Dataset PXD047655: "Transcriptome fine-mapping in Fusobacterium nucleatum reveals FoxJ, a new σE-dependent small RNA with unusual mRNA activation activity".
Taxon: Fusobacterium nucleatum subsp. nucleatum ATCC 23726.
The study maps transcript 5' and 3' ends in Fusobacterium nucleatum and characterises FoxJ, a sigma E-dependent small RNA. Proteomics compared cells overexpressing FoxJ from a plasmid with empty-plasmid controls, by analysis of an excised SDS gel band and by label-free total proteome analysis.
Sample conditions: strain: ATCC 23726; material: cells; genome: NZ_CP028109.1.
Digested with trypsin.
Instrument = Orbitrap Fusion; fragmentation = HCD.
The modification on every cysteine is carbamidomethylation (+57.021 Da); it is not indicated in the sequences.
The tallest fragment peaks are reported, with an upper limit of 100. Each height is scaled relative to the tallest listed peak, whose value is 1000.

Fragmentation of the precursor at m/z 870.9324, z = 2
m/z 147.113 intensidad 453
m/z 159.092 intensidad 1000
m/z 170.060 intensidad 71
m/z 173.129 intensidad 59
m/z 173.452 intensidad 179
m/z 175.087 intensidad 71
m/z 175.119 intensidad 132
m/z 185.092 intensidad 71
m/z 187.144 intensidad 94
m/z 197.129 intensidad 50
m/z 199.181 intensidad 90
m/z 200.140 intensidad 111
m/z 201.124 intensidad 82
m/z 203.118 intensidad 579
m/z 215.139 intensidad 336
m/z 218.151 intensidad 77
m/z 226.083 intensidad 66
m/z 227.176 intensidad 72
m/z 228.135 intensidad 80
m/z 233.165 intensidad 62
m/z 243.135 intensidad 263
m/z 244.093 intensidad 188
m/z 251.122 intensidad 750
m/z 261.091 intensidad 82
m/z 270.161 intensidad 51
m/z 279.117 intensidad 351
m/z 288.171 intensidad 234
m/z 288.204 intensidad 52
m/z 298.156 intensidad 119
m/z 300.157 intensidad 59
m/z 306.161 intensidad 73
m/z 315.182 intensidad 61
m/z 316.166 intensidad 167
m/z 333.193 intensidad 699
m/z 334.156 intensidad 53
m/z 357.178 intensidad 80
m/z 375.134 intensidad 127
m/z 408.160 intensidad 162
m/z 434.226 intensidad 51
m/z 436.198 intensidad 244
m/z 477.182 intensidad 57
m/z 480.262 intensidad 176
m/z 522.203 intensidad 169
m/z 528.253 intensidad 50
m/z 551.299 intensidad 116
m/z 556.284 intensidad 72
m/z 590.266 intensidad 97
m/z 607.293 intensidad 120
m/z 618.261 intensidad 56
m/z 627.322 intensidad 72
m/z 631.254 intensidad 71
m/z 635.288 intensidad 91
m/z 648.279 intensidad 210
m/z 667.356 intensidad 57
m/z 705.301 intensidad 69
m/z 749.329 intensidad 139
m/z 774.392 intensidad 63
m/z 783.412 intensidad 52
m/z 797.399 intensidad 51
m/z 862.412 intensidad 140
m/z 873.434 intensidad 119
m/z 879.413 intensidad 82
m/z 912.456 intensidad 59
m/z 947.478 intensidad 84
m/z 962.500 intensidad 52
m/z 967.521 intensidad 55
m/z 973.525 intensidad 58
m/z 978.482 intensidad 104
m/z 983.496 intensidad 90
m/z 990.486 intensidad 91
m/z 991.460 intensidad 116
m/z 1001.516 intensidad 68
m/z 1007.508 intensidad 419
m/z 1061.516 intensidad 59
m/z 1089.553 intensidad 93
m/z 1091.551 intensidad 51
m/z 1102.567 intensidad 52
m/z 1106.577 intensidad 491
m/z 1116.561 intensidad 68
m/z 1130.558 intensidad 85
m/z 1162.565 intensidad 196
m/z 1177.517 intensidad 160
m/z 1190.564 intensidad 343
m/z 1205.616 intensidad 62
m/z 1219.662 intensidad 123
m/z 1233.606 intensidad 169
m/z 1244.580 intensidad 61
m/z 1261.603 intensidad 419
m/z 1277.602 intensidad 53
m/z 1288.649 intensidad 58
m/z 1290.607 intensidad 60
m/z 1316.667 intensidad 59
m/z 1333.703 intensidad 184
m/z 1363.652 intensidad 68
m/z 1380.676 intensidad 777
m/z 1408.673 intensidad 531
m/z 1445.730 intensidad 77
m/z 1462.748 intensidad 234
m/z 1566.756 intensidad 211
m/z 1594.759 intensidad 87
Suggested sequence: FMENIVGRNEAFWK - secure
PTMs: none | Calculated mass: 1739.8454 Da | Error: +2.8 ppm | Share of listed intensity explained: 65% | Bond coverage: 12 of 13 | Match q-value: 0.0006 | Source protein: Metal-dependent carboxypeptidase (taq, D5RE17) | Protein positions: 297-310 | Taxon: Fusobacterium nucleatum | Observed mass: 1739.850 Da | Residues the ladder does not order: G7-R8
Explained peaks: 147.113 = y1, 159.092 = W immonium, 200.140 = int NI-CO, 226.083 = int EN-H2O, 228.135 = int NI, 244.093 = int EN, 251.122 = a2, 261.091 = int ME, 279.117 = b2, 306.161 = int FW-CO, 315.182 = y2-H2O, 316.166 = y2-NH3, 333.193 = y2, 334.156 = int FW, 357.178 = int ENI, 375.134 = int MEN, 408.160 = b3, 480.262 = y3, 522.203 = b4, 551.299 = y4, 607.293 = a5, 618.261 = b5-NH3, 635.288 = b5, 667.356 = y11^2+, 797.399 = y13^2+, 862.412 = p-NH3^2+, 947.478 = b8, 990.486 = y8-NH3, 1007.508 = y8, 1061.516 = b9, 1089.553 = y9-NH3, 1106.577 = y9, 1162.565 = a10, 1190.564 = b10, 1219.662 = y10, 1233.606 = a11, 1244.580 = b11-NH3, 1261.603 = b11, 1316.667 = y11-NH3, 1333.703 = y11, 1380.676 = a12, 1408.673 = b12, 1445.730 = y12-NH3, 1462.748 = y12, 1566.756 = a13, 1594.759 = b13